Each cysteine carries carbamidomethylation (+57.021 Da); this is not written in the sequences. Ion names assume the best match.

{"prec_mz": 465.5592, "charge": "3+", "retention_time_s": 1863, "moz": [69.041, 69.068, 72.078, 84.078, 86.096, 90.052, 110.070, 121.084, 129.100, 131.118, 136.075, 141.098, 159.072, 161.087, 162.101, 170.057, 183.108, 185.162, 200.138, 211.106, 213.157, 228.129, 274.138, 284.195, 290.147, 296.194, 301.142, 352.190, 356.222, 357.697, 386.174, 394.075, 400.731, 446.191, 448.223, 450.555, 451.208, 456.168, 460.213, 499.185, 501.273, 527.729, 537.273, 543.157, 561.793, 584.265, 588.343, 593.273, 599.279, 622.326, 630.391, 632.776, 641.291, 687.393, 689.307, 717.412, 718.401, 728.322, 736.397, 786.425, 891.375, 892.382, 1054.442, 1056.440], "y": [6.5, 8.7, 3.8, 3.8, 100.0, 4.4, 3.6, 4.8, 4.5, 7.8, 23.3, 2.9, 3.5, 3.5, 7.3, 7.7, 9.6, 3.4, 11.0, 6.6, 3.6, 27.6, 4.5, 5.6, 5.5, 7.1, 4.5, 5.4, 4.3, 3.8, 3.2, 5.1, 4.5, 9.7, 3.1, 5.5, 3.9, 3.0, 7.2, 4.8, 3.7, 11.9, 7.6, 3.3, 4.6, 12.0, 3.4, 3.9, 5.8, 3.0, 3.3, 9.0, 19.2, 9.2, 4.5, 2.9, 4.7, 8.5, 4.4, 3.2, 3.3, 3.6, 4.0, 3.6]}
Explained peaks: y5 at 599.279, y6 at 728.322, y7 at 891.375, y7²⁺ at 446.191, y8 at 1054.442, y8²⁺ at 527.729, y9²⁺ at 584.265, y10²⁺ at 641.291, y10-NH3²⁺ at 632.776, b2-NH3 at 211.106, a2 at 200.138, imm(L/I) at 86.096, imm(H) at 110.070, imm(Y) at 136.075, y7 isotope at 892.382
Assignment: INIYYEEHEGK (0.99)
Elemental formula: C63H91N15O21
Explained intensity: 47%
Backbone bonds with an ion: 6 of 10
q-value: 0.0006
Order not fixed by the main ion series: E7-K11

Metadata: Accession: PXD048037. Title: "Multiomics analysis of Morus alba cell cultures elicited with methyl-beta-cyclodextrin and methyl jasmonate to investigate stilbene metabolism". Species of origin: Morus alba. Sample conditions: material: suspension culture cells; extract: total protein, phenol extraction, tryptic digest. Protein cleavage by trypsin. These are CID spectra acquired on 6550 iFunnel Q-TOF LC/MS.